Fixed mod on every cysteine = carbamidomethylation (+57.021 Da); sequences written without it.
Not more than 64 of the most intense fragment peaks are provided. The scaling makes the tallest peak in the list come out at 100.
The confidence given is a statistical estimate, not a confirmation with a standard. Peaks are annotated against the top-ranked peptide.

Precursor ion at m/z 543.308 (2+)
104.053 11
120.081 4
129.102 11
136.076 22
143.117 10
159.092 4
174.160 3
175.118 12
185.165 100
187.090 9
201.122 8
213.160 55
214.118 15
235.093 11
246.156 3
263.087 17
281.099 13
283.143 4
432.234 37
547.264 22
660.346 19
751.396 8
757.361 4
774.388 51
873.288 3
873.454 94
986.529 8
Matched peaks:
175.118 y1
246.156 y2
432.234 y3
547.264 y4
660.346 y5
774.388 y6
873.454 y7
213.160 b2
757.361 y6-NH3
185.165 a2
214.118 internal VN
159.092 W immonium
Sequence: VIVNIDWAR (near certain, 99%)
Modified residues: none
Molecular formula: C50H80N14O13
Theoretical neutral mass: 1084.6029 Da
Backbone bonds with an ion: 7 of 8
Organism: Toxoplasma gondii

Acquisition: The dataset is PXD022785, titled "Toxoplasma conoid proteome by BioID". The sample was sourced from Toxoplasma gondii RH. Experimental condition: strain: RH Δku80 TATi; material: tachyzoites; treatment: biotin; dose: 150 µM; time: 24 h; medium: ED1 medium in human foreskin fibroblasts; extract: streptavidin pulldown. Protease: trypsin. The mass spectrometer was Q Exactive.